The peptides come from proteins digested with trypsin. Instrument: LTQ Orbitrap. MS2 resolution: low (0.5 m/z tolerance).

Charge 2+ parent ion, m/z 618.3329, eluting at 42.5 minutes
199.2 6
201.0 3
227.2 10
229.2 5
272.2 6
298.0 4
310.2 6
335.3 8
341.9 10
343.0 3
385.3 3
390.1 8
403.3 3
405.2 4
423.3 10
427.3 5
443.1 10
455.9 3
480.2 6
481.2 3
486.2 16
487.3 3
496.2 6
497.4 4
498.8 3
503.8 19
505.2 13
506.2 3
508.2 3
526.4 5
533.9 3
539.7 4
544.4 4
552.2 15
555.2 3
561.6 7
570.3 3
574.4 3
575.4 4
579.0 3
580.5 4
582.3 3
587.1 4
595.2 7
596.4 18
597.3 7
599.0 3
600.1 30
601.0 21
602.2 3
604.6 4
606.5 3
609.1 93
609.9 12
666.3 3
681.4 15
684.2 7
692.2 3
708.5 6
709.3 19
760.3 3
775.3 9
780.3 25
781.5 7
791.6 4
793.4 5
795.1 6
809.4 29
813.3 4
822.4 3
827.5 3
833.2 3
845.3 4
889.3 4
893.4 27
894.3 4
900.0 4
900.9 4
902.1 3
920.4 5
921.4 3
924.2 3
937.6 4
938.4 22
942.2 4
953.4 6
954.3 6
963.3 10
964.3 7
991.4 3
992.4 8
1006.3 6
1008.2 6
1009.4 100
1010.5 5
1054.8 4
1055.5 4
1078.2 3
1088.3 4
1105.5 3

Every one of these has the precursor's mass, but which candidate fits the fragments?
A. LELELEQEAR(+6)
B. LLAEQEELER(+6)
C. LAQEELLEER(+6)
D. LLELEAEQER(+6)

Answer: B

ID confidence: firm
Ion assignments:
* 1009.4 = y8
* 609.1 = precursor-H2O²⁺
* 809.4 = y6
* 938.4 = y7
* 552.2 = y4
* 681.4 = y5
* 505.2 = y8²⁺
* 227.2 = b2
* 423.3 = y3
* 992.4 = y8-NH3
* 684.2 = b6
* 199.2 = a2
* 310.2 = y2
* 1010.5 = y8 isotope
* 920.4 = y7-H2O
* 427.3 = b4
* 1055.5 = b9
* 813.3 = b7
* 298.0 = b3
* 991.4 = y8-H2O
* 666.3 = b6-H2O
* 555.2 = b5
* 1105.5 = y9-NH3